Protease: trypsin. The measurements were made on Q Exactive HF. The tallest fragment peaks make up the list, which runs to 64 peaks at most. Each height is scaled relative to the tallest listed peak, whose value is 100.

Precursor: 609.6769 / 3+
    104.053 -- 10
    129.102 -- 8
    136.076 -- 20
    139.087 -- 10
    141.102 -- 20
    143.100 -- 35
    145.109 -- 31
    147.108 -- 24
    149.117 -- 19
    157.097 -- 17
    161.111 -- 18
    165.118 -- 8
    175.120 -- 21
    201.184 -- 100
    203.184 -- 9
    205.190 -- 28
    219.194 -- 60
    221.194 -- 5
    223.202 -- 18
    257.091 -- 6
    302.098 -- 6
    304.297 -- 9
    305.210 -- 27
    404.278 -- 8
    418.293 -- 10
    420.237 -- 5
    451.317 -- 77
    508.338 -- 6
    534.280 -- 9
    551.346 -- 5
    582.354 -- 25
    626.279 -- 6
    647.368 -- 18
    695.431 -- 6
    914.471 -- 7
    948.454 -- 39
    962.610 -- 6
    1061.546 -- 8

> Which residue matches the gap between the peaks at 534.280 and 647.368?
The observed gap, 113.088, agrees with the residue mass of leucine or isoleucine (L/I), 113.084.

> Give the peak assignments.
M immonium 104.05 | ADD internal 302.10 | cleaved tag 305.21 | b1 420.24 | y1 451.32 | b2 534.28 | y2 582.35 | b3 647.37 | y3 695.43 | b6 948.45 | b7 1061.55

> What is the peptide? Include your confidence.
1. [iTRAQ8plex]-DNLADDLALMK[iTRAQ8plex] - 99%

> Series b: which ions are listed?
b1, b2, b3, b6 and b7.

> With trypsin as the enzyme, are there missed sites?
It has none.